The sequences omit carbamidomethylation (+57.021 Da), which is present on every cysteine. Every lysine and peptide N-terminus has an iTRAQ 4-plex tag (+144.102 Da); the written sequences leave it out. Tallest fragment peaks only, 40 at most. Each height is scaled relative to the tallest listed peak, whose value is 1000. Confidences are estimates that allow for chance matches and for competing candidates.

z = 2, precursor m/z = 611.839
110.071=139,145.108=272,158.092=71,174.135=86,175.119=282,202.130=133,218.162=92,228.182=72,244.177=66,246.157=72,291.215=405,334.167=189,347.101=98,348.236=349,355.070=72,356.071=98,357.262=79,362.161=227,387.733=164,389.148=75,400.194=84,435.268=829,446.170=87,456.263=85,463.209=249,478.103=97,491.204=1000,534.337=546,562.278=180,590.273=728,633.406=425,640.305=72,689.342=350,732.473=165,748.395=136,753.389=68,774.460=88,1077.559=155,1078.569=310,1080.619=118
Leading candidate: GCEVVVSGK
ID confidence: 99%
Also possible: none found
Mods: only the fixed ones
Formula: C46[13C]6H91N13[15N]2O16S
Calculated monoisotopic mass: 1221.6631 Da
Cleavages seen: 8 of 8
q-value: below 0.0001
From protein: Small ribosomal subunit protein uS3 (Rps3, P62908)
Taxon: Mus musculus
Residues the ladder does not order: none
Assigned peaks:
110.071=139 ?,145.108=272 whole tag,158.092=71 ?,174.135=86 a1,175.119=282 ?,202.130=133 b1,218.162=92 ?,228.182=72 ?,244.177=66 ?,246.157=72 ?,291.215=405 y1,334.167=189 a2,347.101=98 ?,348.236=349 y2,355.070=72 ?,356.071=98 ?,357.262=79 ?,362.161=227 b2,387.733=164 ?,389.148=75 CEV internal,400.194=84 ?,435.268=829 y3,446.170=87 ?,456.263=85 ?,463.209=249 a3,478.103=97 ?,491.204=1000 b3,534.337=546 y4,562.278=180 a4,590.273=728 b4,633.406=425 y5,640.305=72 ?,689.342=350 b5,732.473=165 y6,748.395=136 ?,753.389=68 ?,774.460=88 ?,1077.559=155 ?,1078.569=310 ?,1080.619=118 ?

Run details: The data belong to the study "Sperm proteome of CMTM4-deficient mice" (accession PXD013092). The sample was taken from Mus musculus. Recorded for this sample: material: sperm; itraq mix: Cmtm4 knockout and wild type. Protease for the digest: trypsin. The measurements were made on Q Exactive.